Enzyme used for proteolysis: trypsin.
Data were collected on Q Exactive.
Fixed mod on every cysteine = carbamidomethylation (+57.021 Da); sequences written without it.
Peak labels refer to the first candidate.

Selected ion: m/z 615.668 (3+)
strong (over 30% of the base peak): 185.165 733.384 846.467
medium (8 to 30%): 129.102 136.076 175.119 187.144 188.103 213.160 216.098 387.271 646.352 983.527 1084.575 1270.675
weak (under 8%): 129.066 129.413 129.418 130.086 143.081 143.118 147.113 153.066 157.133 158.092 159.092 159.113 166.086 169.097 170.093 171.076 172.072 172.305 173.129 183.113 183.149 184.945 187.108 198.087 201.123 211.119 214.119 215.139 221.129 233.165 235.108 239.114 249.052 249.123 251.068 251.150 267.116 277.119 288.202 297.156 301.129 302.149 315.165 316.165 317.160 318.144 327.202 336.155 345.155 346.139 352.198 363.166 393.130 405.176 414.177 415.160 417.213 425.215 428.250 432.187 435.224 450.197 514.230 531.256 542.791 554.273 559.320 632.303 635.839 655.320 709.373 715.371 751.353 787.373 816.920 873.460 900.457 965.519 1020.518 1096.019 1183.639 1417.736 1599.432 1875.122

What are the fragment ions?
175.119 -> y1 +R; 288.202 -> y2 +L; 387.271 -> y3 +V; 559.320 -> y5 +GD; 646.352 -> y6 +S; 733.384 -> y7 +S; 846.467 -> y8 +L; 983.527 -> y9 +H; 1084.575 -> y10 +T; 542.791 -> y10++; 1183.639 -> y11 +V; 1270.675 -> y12 +S; 635.839 -> y12++; 1417.736 -> y13 +F; 709.373 -> y13++; 816.920 -> y15++ +NT; 213.160 -> b2 +IV; 327.202 -> b3 +N; 428.250 -> b4 +T; 158.092 -> y1-NH3; 315.165 -> y6-NH3++; 715.371 -> y7-H2O; 965.519 -> y9-H2O; 185.165 -> a2; 159.113 -> internal-SV-CO; 169.097 -> internal-SV-H2O; 173.129 -> internal-VT-CO; 183.113 -> internal-VT-H2O; 187.108 -> internal-SV; 188.103 -> internal-NT-CO; 198.087 -> internal-NT-H2O; 201.123 -> internal-VT; 211.119 -> internal-TH-CO; 214.119 -> internal-VN; 216.098 -> internal-NT; 221.129 -> internal-TF-CO; 235.108 -> internal-FS; 239.114 -> internal-TH; 249.123 -> internal-TF; 251.150 -> internal-HL; 318.144 -> internal-TFS-H2O; 336.155 -> internal-TFS; 345.155 -> internal-NTF-H2O; 352.198 -> internal-THL; 363.166 -> internal-NTF; 425.215 -> internal-SVTH; 435.224 -> internal-TFSV; 450.197 -> internal-NTFS

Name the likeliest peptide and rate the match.
IVNTFSVTHLSSGDVLR 99%